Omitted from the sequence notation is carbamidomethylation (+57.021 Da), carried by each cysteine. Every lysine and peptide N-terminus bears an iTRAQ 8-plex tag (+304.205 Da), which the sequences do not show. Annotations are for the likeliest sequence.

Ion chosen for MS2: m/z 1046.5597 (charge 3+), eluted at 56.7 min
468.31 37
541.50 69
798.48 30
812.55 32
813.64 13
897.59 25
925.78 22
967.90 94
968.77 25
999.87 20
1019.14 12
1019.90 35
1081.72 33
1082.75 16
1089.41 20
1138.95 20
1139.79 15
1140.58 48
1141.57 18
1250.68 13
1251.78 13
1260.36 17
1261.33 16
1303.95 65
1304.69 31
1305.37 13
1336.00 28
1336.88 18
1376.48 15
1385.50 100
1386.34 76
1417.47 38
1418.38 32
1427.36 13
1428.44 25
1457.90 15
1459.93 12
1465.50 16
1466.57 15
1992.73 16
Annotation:
468.31	b1
541.50	y10^2+
798.48	b4
812.55	y8
813.64	y8 isotope
897.59	b5
925.78	y9 or y18^2+
999.87	y19^2+
1019.90	b16-H2O^2+
1081.72	y10
1082.75	y10 isotope
1140.58	b7
1141.57	b7 isotope
1250.68	y12-NH3
1251.78	y12-NH3 isotope
1303.95	b21^2+
1336.00	y25^2+
What it could be:
1) YSNEVQDM[Oxidation]VLSNAVADRIPIAVSGIR (confidence 0.90)
Chemical formula: C128[13C]7H225N38[15N]O44S
Monoisotopic mass: 3136.6494 Da
Mass error: +2.5 ppm
Explained intensity: 44%
Backbone bonds with an ion: 7 of 25
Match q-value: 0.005
Stretches of unproven order: S2-E4, Q6-D7, M8-D16, R17-I18, P19-A21, V22-R26

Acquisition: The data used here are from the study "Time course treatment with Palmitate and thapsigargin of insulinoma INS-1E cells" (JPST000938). The sample was taken from Rattus rattus. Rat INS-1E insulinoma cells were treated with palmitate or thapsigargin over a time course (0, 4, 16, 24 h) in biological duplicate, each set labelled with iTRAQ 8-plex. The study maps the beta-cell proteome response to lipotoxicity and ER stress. Recorded for this sample: material: INS-1E insulinoma cells; strain: INS-1E. Digestion enzyme: trypsin. Measured on LTQ Orbitrap Velos (CID). The fragment scans are low resolution (about ±0.5 m/z).